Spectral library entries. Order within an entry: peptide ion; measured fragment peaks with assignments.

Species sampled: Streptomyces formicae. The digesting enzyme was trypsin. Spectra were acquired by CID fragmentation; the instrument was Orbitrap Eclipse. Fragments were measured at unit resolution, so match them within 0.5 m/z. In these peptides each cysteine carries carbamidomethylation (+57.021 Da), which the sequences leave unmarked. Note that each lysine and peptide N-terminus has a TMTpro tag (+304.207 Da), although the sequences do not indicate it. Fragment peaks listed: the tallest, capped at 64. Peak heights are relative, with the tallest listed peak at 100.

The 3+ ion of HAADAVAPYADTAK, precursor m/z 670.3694
{332.0, 5}
{350.1, 12}
{350.7, 4}
{385.2, 4}
{385.7, 20} "b5²⁺"
{386.2, 7}
{421.2, 10}
{435.2, 27} "b6²⁺"
{435.7, 7}
{447.2, 3}
{450.3, 2}
{451.2, 53} "y1"
{452.3, 4} "y1 isotope"
{456.7, 4}
{470.8, 69} "b7²⁺"
{471.2, 12}
{519.3, 7} "b8²⁺"
{522.0, 3}
{522.4, 34} "y2"
{523.5, 3} "y2 isotope"
{526.2, 15}
{526.8, 12}
{534.9, 8}
{535.4, 100} "y7²⁺"
{561.8, 5}
{570.9, 11} "y8²⁺"
{571.4, 9}
{600.8, 14} "b9²⁺"
{601.3, 12}
{601.7, 3}
{622.7, 4}
{623.5, 12} "y3"
{636.3, 37} "b10²⁺"
{636.9, 10}
{658.2, 4}
{693.3, 3}
{693.8, 17} "b11²⁺"
{694.3, 9}
{720.4, 8} "y4-H2O"
{722.3, 6}
{735.4, 10} "b12-H2O²⁺"
{738.5, 24} "y4"
{739.5, 4} "y4 isotope"
{744.3, 35} "b12²⁺"
{744.9, 21}
{770.3, 4}
{770.9, 34} "b13-H2O²⁺"
{771.4, 19}
{772.0, 3}
{780.0, 50} "b13²⁺"
{780.4, 15}
{791.5, 2} "y5-H2O"
{809.5, 10} "y5"
{869.5, 14} "b6"
{939.5, 3}
{940.6, 65} "b7"
{941.5, 20} "b7 isotope"
{941.9, 3}
{972.6, 4} "y6"
{1051.6, 5} "y7-H2O"
{1052.6, 4}
{1069.5, 43} "y7"
{1070.6, 11} "y7 isotope"
{1140.7, 6} "y8"
Reliability: 99%

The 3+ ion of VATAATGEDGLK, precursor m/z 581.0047
{302.1, 1}
{359.7, 1}
{388.3, 2}
{403.1, 1}
{404.3, 2}
{410.3, 5} "b6²⁺"
{410.8, 1}
{429.8, 5} "b7-H2O²⁺"
{433.3, 1}
{438.7, 1}
{439.2, 1}
{450.3, 4}
{451.3, 82} "y1"
{452.4, 11} "y1 isotope"
{460.2, 2}
{461.8, 3} "y6²⁺"
{475.5, 2}
{494.3, 4} "b8-H2O²⁺"
{503.3, 11} "b8²⁺ or y7-H2O²⁺"
{503.8, 3}
{512.4, 3} "y7²⁺"
{531.2, 2}
{542.9, 1}
{546.2, 1}
{551.8, 11} "b9-H2O²⁺"
{554.4, 3}
{554.9, 1}
{555.2, 1}
{560.8, 6} "b9²⁺"
{561.3, 1}
{563.5, 1}
{564.4, 9} "y2"
{565.3, 1} "y2 isotope"
{569.1, 12}
{571.6, 1}
{574.9, 1}
{589.3, 25} "b10²⁺"
{589.8, 7}
{590.4, 2}
{608.3, 1}
{621.4, 8} "y3"
{622.2, 2}
{622.7, 2}
{623.1, 1}
{632.0, 5}
{636.8, 7} "b11-H2O²⁺"
{637.3, 2}
{645.3, 2}
{646.0, 100} "b11²⁺"
{647.5, 5} "b4"
{718.5, 11} "b5"
{719.4, 2}
{736.5, 6} "y4"
{819.5, 5} "b6"
{820.5, 1} "b6 isotope"
{876.6, 2}
{1005.6, 2}
{1177.6, 2} "b10"
{1178.6, 1} "b10 isotope"
Reliability: 99%

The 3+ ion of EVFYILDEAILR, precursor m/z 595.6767
{175.1, 8} "y1"
{288.3, 36} "y2"
{289.2, 8}
{358.2, 10}
{401.3, 46} "y3"
{402.4, 17} "y3 isotope"
{415.2, 8} "y7²⁺"
{415.8, 10}
{422.3, 26}
{422.9, 20}
{433.3, 9}
{451.4, 14}
{471.7, 11} "y8²⁺"
{472.3, 41} "y4"
{473.4, 13} "y4 isotope"
{478.8, 100}
{479.4, 99}
{522.4, 7}
{530.5, 6}
{533.4, 8} "b2"
{534.5, 8}
{535.3, 67} "b6²⁺"
{536.0, 79}
{539.3, 14}
{553.3, 10} "y9²⁺"
{553.9, 16}
{560.3, 9}
{561.2, 50}
{568.3, 7}
{578.2, 31}
{579.3, 27}
{586.8, 8}
{587.3, 6}
{601.4, 19} "y5"
{602.5, 13}
{657.4, 15} "b8²⁺"
{658.0, 38}
{680.4, 33} "b3"
{681.3, 17} "b3 isotope"
{692.9, 39} "b9²⁺"
{693.4, 82}
{694.0, 18}
{698.4, 8} "y6-H2O"
{699.4, 6}
{716.5, 89} "y6"
{717.4, 58}
{718.4, 10}
{749.4, 31} "b10²⁺"
{750.0, 91}
{750.5, 30}
{805.9, 13}
{806.4, 58} "b11²⁺"
{807.0, 27}
{829.5, 54} "y7"
{830.5, 40}
{831.5, 9}
{833.9, 7}
{843.5, 65} "b4"
{844.5, 47}
{845.4, 8}
{942.6, 9} "y8"
{943.6, 8}
{956.6, 31} "b5"
{957.6, 28}
Reliability: 99%